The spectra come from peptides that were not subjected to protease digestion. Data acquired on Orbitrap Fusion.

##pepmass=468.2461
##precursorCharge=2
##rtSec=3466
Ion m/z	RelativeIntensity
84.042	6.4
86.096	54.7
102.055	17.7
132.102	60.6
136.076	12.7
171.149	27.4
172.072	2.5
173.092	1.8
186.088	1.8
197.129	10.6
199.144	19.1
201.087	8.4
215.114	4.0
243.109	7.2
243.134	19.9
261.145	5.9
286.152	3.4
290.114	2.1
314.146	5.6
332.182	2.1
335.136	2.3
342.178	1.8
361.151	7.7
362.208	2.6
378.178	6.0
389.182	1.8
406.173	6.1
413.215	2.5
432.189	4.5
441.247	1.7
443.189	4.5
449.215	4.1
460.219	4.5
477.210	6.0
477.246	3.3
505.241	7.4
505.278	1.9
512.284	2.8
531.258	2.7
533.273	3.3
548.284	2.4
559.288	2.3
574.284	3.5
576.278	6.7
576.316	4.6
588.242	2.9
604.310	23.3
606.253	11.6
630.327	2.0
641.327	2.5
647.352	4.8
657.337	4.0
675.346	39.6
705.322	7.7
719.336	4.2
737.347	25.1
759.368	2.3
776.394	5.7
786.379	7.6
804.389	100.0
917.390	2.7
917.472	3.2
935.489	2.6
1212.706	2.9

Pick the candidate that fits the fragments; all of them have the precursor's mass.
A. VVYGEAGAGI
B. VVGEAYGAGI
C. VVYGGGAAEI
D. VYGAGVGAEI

C

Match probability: 99%
Peak assignments: 86.096: immonium L/I | 102.055: immonium E | 132.102: y(1) | 136.076: immonium Y | 171.149: a(2) | 172.072: internal-GGG | 173.092: internal-AE-CO | 186.088: internal-GGA | 199.144: b(2) | 201.087: internal-AE | 243.109: internal-GGGA | 243.134: y(2)-H2O | 261.145: y(2) | 332.182: y(3) | 335.136: internal-YGGG | 362.208: b(3) | 505.278: a(6) | 533.273: b(6) | 574.284: y(7) | 576.316: a(7) | 604.310: b(7) | 647.352: a(8) | 657.337: b(8)-H2O | 675.346: b(8) | 719.336: y(8)-H2O | 737.347: y(8) | 776.394: a(9) | 786.379: b(9)-H2O | 804.389: b(9) | 935.489: precursor